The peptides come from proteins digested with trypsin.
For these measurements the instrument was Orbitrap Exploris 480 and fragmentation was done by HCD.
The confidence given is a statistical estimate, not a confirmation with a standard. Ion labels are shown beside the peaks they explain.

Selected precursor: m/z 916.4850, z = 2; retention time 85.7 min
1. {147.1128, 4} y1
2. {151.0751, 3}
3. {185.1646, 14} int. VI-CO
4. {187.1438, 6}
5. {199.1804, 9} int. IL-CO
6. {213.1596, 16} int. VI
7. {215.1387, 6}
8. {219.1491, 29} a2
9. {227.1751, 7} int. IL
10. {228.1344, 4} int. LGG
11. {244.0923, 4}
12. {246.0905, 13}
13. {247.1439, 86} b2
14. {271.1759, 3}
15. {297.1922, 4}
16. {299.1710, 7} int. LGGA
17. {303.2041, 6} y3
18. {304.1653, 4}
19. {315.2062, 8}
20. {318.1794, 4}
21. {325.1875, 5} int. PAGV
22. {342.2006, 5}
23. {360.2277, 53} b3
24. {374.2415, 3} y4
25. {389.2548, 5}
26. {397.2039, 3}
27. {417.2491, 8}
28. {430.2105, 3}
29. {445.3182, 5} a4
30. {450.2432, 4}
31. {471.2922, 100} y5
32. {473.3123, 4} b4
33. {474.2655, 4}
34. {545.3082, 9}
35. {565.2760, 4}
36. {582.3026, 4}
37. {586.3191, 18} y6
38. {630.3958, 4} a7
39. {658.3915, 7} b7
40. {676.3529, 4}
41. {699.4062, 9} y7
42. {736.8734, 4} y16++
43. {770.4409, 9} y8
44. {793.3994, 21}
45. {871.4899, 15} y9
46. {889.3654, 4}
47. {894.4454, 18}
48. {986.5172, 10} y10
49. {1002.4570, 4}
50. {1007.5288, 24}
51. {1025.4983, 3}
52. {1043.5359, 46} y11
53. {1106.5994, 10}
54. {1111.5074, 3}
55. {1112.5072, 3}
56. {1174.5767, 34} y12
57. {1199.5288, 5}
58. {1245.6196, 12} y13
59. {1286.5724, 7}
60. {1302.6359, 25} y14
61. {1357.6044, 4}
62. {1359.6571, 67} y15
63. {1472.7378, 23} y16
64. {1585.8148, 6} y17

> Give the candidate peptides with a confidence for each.
1. FVILGGAMGDTALDPAGVK, probability 99%

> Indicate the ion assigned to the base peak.
The identity of the m/z 471.2922 peak is y5: the last 5 residues (PAGVK), charge 1+.

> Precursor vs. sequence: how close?
The theoretical value, m/z 916.4848, yields a relative error of +0.3 ppm.